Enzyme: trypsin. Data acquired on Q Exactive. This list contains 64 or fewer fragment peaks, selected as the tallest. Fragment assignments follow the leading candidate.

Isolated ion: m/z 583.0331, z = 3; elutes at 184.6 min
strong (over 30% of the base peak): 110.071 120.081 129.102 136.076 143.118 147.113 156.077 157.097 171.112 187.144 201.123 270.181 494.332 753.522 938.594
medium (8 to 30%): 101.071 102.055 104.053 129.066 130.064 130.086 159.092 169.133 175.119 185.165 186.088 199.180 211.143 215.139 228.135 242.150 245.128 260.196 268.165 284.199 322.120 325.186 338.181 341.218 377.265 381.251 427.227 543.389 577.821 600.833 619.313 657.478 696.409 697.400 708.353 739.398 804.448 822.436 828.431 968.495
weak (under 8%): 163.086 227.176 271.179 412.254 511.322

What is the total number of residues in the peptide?
19 residues in total.

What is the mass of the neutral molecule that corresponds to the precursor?
1746.077 Da, where the mass equals 3 times (m/z − 1.00728).

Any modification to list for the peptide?
No modifications to list.

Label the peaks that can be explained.
* 147.11 = y1
* 260.20 = y2
* 187.14 = y3(2+)
* 543.39 = y5
* 753.52 = y7
* 377.27 = y7(2+)
* 938.59 = y9
* 171.11 = b2
* 270.18 = b3
* 511.32 = b6
* 696.41 = b9
* 129.10 = y1-18
* 130.09 = y1-17
* 143.12 = a2
* 186.09 = internal AGG
* 228.14 = internal GGI
* 242.15 = internal LGA
* 268.17 = internal PLG
* 284.20 = internal AVL
* 341.22 = internal AVLG
* 381.25 = internal PLGL
* 494.33 = internal PLGLL
* 101.07 = Q immonium

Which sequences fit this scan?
{"VAVLGAAGGIGQPLGLLIK": "99%"}

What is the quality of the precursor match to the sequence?
Calculated m/z 583.0329 implies an error of +0.4 ppm.